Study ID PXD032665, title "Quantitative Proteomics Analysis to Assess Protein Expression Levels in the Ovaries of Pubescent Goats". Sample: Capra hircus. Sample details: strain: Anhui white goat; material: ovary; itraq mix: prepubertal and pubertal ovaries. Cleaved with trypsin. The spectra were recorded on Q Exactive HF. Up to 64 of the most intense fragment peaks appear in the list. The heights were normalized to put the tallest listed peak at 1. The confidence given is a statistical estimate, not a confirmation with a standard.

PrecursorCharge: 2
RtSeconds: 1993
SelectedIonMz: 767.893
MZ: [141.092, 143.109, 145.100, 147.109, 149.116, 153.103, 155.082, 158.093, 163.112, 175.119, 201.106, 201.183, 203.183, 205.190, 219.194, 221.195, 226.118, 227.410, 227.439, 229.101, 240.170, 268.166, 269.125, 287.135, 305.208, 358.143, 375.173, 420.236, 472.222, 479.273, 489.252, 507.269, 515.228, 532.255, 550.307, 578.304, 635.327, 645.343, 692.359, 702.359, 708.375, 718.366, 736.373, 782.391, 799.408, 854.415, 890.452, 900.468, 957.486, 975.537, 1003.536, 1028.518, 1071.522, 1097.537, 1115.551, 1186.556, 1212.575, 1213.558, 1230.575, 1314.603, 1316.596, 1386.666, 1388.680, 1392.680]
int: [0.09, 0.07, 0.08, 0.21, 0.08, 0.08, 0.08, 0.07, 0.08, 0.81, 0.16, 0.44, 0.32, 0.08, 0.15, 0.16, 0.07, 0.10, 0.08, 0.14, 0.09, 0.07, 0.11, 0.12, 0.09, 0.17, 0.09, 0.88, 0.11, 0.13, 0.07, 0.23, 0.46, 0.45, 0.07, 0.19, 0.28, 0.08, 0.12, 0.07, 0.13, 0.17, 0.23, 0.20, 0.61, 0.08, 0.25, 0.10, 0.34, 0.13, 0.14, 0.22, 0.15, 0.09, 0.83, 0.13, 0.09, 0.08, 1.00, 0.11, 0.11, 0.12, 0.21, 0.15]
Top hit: [+304.2054]-DSAGTPGLPMER
How sure: 0.99
Not ruled out: n/a
Modified residues: an iTRAQ 8-plex tag on the N-terminus; Calculated mass: 1533.7764 Da; Matched intensity: 61%; Backbone bonds with an ion: 9 of 11; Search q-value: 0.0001; Taxon: Capra hircus; Neutral mass: 1533.771 Da; Residues the ladder does not order: P9-E11
Fragment assignments: 420.236 [b(1)], 1115.551 [y(11)], 175.119 [y(1)], 799.408 [y(7)], 515.228 [y(4)-17], 532.255 [y(4)], 957.486 [y(9)], 635.327 [b(4)], 890.452 [b(7)], 507.269 [b(2)], 736.373 [b(5)], 1028.518 [y(10)], 782.391 [y(7)-17], 578.304 [b(3)], 358.143 [int(PME)], 718.366 [b(5)-18], 201.106 [int(PM-28)], 1003.536 [b(8)], 229.101 [int(PM)], 975.537 [a(8)], 479.273 [a(2)], 287.135 [y(2)-17], 900.468 [y(8)], 1097.537 [y(11)-18], 155.082 [int(PG)], 645.343 [y(5)], 550.307 [a(3)], 489.252 [b(2)-18], 268.166 [int(PGL)], 158.093 [y(1)-17], 702.359 [y(6)]